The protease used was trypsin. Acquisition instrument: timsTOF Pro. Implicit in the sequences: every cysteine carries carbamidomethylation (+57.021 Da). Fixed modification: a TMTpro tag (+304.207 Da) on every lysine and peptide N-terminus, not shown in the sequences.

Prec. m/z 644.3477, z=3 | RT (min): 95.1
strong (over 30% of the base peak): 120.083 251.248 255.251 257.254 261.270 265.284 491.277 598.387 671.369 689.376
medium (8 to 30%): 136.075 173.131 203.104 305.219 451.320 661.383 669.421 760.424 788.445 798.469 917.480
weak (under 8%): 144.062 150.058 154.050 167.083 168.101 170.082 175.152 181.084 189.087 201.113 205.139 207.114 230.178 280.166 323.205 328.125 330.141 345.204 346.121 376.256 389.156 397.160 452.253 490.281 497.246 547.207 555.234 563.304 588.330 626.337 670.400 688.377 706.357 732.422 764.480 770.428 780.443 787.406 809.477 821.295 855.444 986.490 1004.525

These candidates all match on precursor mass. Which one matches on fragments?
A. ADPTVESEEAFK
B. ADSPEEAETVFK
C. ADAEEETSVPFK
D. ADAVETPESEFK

Select A (ADPTVESEEAFK).

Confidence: secure, 99%
Annotated peaks: 120.083 (immonium F), 346.121 (int ESE), 376.256 (b(1)), 451.320 (y(1)), 491.277 (b(2)), 588.330 (b(3)), 598.387 (y(2)), 661.383 (a(4)), 669.421 (y(3)), 671.369 (b(4)-H2O), 689.376 (b(4)), 770.428 (b(5)-H2O), 788.445 (b(5)), 798.469 (y(4)), 917.480 (b(6)), 1004.525 (b(7))